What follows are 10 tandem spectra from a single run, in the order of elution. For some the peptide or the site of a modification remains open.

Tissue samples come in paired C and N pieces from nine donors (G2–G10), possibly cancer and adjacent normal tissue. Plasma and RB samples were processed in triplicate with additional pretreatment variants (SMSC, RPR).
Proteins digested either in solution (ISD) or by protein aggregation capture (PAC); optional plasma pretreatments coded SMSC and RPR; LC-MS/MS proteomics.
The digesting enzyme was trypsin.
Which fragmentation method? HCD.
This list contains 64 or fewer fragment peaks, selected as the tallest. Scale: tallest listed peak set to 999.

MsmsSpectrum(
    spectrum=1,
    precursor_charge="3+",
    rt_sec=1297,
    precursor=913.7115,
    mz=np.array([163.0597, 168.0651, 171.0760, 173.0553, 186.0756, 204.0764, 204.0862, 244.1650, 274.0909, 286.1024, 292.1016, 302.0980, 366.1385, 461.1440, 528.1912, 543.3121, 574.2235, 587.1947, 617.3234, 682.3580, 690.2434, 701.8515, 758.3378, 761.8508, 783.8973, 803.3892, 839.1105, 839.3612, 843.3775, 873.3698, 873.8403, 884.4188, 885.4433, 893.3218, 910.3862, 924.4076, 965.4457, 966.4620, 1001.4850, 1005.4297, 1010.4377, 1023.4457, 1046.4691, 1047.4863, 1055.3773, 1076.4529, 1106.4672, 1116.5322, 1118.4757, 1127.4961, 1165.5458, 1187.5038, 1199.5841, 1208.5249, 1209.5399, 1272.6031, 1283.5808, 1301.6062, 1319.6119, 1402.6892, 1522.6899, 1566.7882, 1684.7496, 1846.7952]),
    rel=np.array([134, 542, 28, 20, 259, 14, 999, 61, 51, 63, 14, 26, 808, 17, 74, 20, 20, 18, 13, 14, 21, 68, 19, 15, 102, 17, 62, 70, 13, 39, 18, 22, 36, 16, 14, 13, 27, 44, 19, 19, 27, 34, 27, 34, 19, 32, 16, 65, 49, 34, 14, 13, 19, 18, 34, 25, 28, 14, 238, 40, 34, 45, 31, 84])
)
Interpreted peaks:
y2	244.1650
y5	543.3121
b4	461.1440
b5	574.2235
b7	758.3378
b8	873.3698
ox HexNAc-2H2O	168.0651
ox HexNAc-H2O	186.0756
ox HexNAc	204.0862
ox HexHexNAc	366.1385
ox Hex2HexNAc	528.1912
Y2^2+	761.8508
Y0	1116.5322
Y1	1319.6119
Y2	1522.6899
Y3	1684.7496
Y4	1846.7952
Top hit: NEC(+57.02)GILADPK carrying about 1623 Da of N-glycan of unsettled composition
Posterior probability: 90%

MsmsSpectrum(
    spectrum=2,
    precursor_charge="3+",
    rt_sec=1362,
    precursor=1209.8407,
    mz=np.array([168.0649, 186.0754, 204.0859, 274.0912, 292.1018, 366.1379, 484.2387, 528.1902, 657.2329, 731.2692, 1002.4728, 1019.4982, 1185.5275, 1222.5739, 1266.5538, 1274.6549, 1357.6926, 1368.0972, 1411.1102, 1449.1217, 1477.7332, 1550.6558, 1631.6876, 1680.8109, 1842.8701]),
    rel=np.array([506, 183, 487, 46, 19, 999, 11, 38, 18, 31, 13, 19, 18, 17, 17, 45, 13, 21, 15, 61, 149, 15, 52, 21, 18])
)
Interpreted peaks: nothing assigned
Top hit: no reliable match

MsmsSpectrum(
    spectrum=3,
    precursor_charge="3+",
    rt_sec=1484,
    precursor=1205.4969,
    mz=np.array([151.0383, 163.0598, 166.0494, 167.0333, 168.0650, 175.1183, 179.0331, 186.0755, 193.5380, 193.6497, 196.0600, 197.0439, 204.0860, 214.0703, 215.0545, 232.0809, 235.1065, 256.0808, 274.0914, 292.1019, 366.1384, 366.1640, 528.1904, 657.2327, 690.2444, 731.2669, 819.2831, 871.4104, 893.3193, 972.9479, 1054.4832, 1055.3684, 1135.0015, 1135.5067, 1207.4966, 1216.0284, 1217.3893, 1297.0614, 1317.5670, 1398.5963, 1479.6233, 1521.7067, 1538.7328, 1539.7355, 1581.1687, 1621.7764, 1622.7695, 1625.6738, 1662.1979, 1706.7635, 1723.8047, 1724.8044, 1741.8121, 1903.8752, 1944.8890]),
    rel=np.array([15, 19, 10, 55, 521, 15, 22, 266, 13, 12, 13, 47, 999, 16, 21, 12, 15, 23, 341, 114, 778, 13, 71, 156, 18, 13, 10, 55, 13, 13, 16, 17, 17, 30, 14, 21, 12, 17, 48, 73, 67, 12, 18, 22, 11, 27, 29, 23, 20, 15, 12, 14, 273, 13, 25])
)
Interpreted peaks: nothing assigned
Top hit: unidentified

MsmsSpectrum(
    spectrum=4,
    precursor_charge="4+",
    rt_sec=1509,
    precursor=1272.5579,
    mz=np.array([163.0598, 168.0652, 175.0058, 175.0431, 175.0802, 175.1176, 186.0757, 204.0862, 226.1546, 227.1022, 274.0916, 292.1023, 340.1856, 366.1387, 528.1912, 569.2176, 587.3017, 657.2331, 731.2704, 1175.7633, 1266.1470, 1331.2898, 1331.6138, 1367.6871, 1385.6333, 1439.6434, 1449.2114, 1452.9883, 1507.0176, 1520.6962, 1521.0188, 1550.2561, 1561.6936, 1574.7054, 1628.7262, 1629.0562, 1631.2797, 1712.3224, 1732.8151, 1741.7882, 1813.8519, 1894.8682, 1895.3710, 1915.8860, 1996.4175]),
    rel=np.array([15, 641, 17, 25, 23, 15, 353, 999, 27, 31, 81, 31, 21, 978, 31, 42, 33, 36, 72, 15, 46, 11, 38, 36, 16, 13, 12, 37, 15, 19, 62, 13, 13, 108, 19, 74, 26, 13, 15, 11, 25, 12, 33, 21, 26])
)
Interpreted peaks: nothing assigned
Top hit: not identified

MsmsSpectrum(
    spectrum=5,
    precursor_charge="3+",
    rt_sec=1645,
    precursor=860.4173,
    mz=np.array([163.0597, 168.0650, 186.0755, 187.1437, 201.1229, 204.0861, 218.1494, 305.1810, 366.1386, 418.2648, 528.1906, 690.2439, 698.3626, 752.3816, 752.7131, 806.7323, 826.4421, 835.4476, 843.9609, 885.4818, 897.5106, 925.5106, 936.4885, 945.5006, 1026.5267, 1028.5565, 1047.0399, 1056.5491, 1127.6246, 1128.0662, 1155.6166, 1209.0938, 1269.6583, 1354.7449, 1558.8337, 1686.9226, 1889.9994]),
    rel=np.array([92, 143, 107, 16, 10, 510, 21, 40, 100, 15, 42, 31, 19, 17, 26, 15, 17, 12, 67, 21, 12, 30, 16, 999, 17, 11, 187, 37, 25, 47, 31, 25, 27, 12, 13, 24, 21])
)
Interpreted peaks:
y2	218.1494
y3	305.1810
y4	418.2648
b2	201.1229
b8	826.4421
b9	925.5106
b10	1056.5491
b11	1155.6166
b12	1269.6583
a9	897.5106
a10	1028.5565
a11	1127.6246
ox HexNAc-2H2O	168.0650
ox HexNAc-H2O	186.0755
ox HexNAc	204.0861
ox HexHexNAc	366.1386
ox Hex2HexNAc	528.1906
Y2^3+	698.3626
Y3^3+	752.3816
Y0^2+	843.9609
Y1^2+	945.5006
Y2^2+	1047.0399
Y3^2+	1128.0662
Y4^2+	1209.0938
Y0	1686.9226
Y1	1889.9994
Y3^3+ iso1	752.7131
Top hit: VTVRPGESVMVN(+892.32)ISAK
Posterior probability: 90%
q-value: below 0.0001

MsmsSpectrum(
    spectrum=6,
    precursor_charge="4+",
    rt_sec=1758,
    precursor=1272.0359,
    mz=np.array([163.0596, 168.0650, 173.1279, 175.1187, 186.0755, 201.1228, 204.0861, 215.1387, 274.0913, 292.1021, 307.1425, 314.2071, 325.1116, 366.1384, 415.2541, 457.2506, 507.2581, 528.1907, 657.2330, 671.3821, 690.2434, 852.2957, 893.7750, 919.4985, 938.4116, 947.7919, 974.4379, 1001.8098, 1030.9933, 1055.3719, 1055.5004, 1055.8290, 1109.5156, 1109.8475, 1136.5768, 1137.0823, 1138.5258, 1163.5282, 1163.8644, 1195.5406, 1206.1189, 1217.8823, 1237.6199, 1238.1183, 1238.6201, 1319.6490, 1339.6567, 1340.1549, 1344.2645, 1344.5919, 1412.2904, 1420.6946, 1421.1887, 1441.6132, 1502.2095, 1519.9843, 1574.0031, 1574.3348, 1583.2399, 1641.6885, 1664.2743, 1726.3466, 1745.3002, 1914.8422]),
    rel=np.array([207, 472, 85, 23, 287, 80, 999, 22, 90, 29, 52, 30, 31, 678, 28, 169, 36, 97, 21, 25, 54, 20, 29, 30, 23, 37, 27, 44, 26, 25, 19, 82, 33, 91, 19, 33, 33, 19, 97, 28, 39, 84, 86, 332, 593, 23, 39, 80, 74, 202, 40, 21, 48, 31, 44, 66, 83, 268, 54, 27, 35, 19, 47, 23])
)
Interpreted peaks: nothing assigned
Top hit: none found

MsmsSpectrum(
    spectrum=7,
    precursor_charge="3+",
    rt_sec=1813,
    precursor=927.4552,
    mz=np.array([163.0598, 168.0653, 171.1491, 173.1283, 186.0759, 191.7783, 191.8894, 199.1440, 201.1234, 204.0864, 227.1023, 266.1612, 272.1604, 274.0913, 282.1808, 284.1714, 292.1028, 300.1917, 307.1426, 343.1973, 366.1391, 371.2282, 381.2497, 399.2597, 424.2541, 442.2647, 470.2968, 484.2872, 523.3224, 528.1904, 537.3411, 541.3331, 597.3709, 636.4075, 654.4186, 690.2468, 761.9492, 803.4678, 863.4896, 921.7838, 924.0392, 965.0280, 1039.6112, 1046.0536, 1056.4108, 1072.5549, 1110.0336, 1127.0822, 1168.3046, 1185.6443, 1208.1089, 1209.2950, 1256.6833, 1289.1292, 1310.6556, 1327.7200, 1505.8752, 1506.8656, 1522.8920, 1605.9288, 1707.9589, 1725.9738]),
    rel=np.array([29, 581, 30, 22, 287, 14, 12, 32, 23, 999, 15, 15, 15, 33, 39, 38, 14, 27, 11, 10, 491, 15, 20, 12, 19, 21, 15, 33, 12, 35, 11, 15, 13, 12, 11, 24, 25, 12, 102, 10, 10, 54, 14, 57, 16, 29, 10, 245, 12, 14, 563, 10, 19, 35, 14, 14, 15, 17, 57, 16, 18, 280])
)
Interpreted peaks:
y2	284.1714
y4	484.2872
y5	597.3709
b2	199.1440
b3	300.1917
b4	399.2597
b5	470.2968
b6	541.3331
b7	654.4186
b11	1039.6112
y2-18	266.1612
b3-18	282.1808
b4-18	381.2497
b6-18	523.3224
b7-18	636.4075
a2	171.1491
ox HexNAc-2H2O	168.0653
ox HexNAc-H2O	186.0759
ox HexNAc	204.0864
ox HexHexNAc	366.1391
ox Hex2HexNAc	528.1904
Y0^2+	761.9492
Y1^2+	863.4896
Y2^2+	965.0280
Y3^2+	1046.0536
Y4^2+	1127.0822
Y5^2+	1208.1089
Y0	1522.8920
Y1	1725.9738
int(VT-28)	173.1283
int(VT)	201.1234
int(TVA)	272.1604
int(TVAA)	343.1973
int(VTVA)	371.2282
Top hit: VVTVAALGTNISIHK carrying about 1257 Da of N-glycan of unsettled composition
Posterior probability: 90%

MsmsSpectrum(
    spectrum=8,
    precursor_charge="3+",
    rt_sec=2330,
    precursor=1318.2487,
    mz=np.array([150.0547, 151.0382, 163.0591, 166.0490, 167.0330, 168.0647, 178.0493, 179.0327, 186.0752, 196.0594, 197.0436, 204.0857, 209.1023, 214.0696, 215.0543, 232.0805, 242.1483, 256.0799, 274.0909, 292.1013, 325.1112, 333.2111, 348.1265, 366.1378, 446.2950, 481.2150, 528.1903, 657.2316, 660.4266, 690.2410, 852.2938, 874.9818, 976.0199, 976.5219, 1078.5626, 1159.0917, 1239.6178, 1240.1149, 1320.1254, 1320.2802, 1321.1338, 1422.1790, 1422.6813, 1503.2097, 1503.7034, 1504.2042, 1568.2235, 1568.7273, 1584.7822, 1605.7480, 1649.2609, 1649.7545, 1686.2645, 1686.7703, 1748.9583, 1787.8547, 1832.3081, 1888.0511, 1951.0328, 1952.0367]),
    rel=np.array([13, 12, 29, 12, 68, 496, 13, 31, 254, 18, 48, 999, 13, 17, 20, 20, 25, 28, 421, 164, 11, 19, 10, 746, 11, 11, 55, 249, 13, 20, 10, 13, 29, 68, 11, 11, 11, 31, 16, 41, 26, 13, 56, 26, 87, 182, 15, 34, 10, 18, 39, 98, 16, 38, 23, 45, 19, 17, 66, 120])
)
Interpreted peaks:
y3	333.2111
y4	446.2950
y6	660.4266
b2	242.1483
ox HexNAc-2H2O	168.0647
ox HexNAc-H2O	186.0752
ox HexNAc	204.0857
ox NeuAc-H2O	274.0909
ox NeuAc	292.1013
ox HexHexNAc	366.1378
ox Hex2HexNAc	528.1903
ox HexHexNAcNeuAc	657.2316
Y1^2+	976.0199
Y4^2+	1239.6178
Y1	1951.0328
Y4^2+ iso1	1240.1149
Y1 iso1	1952.0367
Top hit: LQLSNGN(+2204.77)M(+15.99)TLTLLSVK
Posterior probability: 90%
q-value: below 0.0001

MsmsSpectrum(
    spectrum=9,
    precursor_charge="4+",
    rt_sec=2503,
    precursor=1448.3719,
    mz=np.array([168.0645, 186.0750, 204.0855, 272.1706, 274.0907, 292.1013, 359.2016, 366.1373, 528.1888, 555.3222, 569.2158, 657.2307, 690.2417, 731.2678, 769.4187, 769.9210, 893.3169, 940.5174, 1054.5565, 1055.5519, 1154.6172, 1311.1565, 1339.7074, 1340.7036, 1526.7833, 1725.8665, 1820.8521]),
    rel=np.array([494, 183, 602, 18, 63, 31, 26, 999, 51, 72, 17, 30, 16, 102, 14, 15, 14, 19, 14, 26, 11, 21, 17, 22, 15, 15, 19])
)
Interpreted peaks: nothing assigned
Top hit: none found

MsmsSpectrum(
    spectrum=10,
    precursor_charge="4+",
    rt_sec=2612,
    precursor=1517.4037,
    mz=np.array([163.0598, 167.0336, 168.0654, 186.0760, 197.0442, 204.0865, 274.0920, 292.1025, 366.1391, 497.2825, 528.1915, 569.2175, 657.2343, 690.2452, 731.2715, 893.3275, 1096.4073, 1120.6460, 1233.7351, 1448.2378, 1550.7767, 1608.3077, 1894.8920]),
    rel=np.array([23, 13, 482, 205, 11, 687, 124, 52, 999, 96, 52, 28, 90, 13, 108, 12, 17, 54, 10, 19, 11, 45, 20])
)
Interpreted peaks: nothing assigned
Top hit: no confident match